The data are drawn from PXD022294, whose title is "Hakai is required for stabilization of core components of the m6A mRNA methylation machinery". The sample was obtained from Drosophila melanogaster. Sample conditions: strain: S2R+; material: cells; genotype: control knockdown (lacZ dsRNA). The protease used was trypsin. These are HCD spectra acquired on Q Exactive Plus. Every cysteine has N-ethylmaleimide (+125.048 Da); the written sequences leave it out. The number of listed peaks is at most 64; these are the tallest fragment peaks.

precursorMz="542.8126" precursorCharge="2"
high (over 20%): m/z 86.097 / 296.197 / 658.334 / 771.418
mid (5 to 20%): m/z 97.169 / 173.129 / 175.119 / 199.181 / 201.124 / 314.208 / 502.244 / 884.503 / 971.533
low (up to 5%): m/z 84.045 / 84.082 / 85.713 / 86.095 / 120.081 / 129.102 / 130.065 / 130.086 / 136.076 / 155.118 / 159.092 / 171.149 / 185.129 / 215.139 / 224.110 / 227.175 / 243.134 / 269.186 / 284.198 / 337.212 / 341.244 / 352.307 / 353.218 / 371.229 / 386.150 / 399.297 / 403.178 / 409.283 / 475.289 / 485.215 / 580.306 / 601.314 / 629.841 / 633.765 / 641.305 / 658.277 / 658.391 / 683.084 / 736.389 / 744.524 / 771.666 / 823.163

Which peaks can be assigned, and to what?
y(1) +R (175.12) | y(2) +C (403.18) | y(3) +V (502.24) | y(4) +V (601.31) | y(5) +G (658.33) | y(6) +L (771.42) | y(7) +I (884.50) | y(8) +S (971.53) | b(2) +LS (201.12) | b(3) +I (314.21) | y(2)-NH3 (386.15) | y(3)-NH3 (485.22) | y(5)-NH3 (641.31) | b(3)-H2O (296.20) | b(4)-H2O (409.28) | a(2) (173.13) | internal IL-CO (199.18) | internal IL (227.18) | internal ILG (284.20) | internal SILG (371.23) | Imm-L/I (86.10)

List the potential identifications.
LSILGVVCR [very high, 99%]

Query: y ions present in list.
y1, y2, y3, y4, y5, y6, y7 and y8.

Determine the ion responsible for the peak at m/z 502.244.
The peak at m/z 502.244 belongs to y(3), i.e. the last 3 residues (VCR), charge 1+.

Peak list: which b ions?
b2 and b3.

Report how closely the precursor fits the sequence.
theoretical_mz=542.8128; error=-0.4 ppm.